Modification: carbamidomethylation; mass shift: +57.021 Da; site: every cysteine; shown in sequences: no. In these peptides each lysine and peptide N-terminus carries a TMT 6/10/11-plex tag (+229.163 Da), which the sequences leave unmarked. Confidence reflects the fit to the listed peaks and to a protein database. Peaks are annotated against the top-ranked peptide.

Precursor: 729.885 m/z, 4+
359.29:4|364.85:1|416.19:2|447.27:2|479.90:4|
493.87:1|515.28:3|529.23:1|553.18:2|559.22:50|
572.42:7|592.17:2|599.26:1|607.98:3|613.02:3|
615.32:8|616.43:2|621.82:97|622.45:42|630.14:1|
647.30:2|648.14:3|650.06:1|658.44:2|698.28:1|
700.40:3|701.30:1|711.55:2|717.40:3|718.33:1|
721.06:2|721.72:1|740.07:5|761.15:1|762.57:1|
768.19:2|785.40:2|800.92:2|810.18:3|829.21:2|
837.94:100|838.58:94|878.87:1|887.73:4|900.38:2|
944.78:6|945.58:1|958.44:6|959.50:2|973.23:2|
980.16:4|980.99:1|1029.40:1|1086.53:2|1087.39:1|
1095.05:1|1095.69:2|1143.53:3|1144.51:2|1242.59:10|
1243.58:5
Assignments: 958.44 [y8] | 479.90 [y8++] | 740.07 [y10++] | 837.94 [y12++] | 559.22 [y12+++] | 887.73 [y13++] | 944.78 [y14++] | 785.40 [b6] | 1143.53 [b9] | 1242.59 [b10] | 621.82 [b10++] | 980.16 [b14++] | 700.40 [a5] | 959.50 [y8 M+1] | 1144.51 [b9 M+1] | 1243.58 [b10 M+1]
Call: GCPALGDENVPVYKPQTLDTQR - firm
Mods: only the fixed ones
Elemental formula: C121[13C]8H208N32[15N]2O40S
Cleavages seen: 6 of 21
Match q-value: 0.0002

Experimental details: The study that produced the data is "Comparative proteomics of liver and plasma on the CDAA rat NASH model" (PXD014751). The sample analysed here came from Rattus norvegicus. Experimental condition: strain: Han Wistar (RjHan:WI); time: 12 weeks on diet; diet: CDAA and CSAA animals mixed in one TMT plex. The enzyme used for digestion was trypsin. Fragment spectra were generated by CID and measured on Orbitrap Fusion Lumos. Fragment masses are of low resolution, good to about 0.5 m/z.